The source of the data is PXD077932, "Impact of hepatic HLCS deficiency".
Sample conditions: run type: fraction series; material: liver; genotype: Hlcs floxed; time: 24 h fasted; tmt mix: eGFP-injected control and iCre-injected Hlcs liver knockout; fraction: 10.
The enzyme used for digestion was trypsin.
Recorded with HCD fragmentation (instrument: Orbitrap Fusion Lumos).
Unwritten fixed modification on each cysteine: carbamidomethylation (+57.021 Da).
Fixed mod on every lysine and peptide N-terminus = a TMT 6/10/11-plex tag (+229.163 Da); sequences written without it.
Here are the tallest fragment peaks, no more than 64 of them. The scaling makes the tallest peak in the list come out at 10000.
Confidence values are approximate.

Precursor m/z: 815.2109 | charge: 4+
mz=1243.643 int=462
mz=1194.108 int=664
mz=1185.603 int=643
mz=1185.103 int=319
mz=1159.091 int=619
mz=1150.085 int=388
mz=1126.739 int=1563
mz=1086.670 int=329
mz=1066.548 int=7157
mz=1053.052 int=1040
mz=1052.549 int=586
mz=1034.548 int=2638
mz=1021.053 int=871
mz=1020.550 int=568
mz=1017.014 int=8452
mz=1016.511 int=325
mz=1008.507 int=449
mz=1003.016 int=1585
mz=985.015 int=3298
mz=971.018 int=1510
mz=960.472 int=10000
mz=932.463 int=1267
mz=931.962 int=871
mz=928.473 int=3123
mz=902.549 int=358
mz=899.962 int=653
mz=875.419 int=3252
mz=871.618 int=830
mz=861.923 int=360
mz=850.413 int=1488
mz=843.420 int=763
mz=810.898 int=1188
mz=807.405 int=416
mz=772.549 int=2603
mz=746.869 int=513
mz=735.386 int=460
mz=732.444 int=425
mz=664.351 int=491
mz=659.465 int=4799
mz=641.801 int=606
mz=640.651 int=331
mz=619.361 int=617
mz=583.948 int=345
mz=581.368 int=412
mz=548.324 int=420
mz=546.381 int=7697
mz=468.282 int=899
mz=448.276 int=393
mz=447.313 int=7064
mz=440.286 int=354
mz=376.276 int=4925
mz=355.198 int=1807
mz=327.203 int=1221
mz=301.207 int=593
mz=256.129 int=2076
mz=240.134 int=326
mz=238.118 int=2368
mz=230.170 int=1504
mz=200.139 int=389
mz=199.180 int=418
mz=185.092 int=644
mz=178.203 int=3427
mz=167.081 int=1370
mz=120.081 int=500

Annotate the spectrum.
120.081 F immonium, 167.081 internal PS-H2O, 185.092 internal PS, 230.170 intact tag, 238.118 internal PSA-H2O, 256.129 internal PSA, 301.207 b1, 355.198 internal VPSA, 376.276 y1, 447.313 y2, 448.276 b2, 468.282 internal PSAVL, 546.381 y3, 581.368 internal PSAVLI, 641.801 b9++, 659.465 y4, 664.351 b4, 735.386 b5, 746.869 b11++, 772.549 y5, 810.898 b12++, 850.413 b6, 871.618 y6, 875.419 b13++, 931.962 b14++, 932.463 b14++ iso1, 960.472 b15++, 1008.507 b16-NH3++, 1017.014 b16++, 1066.548 b17++, 1126.739 y9, 1150.085 b19-NH3++, 1185.103 b20-H2O++, 1185.603 b20-NH3++, 1194.108 b20++, 1243.643 b21++

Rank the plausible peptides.
AFSEADM(ox)ERPLQELGLVPSAVLIVAK [99%]